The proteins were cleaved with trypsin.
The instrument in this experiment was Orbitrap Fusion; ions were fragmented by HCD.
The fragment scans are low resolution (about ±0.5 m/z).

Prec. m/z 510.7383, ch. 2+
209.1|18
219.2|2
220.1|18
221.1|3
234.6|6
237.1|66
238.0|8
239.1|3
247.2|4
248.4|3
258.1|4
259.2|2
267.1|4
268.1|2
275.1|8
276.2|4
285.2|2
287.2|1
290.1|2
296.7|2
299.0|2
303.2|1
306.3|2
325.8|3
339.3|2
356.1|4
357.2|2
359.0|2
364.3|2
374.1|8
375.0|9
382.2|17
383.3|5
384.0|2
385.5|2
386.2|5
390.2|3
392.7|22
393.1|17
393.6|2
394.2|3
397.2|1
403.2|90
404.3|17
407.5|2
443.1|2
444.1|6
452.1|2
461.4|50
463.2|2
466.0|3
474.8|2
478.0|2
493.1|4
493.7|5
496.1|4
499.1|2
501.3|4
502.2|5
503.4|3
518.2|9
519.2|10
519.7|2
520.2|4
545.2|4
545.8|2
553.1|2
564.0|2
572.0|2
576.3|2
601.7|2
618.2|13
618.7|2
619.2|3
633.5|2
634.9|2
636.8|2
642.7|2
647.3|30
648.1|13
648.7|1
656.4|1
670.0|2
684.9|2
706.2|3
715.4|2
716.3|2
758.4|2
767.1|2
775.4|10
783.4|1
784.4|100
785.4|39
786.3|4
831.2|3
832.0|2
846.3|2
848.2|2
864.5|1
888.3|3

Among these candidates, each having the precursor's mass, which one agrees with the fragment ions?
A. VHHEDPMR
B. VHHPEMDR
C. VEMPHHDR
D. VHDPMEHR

Pick A, VHHEDPMR.

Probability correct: 99%
Annotated peaks: 403.2 is y3 | 518.2 is y4 | 647.3 is y5 | 784.4 is y6 | 392.7 is y6 2+ | 461.4 is y7 2+ | 237.1 is b2 | 374.1 is b3 | 618.2 is b5 | 386.2 is y3-NH3 | 501.3 is y4-NH3 | 220.1 is b2-NH3 | 356.1 is b3-H2O | 209.1 is a2 | 404.3 is y3 M+1 | 648.1 is y5 M+1 | 785.4 is y6 M+1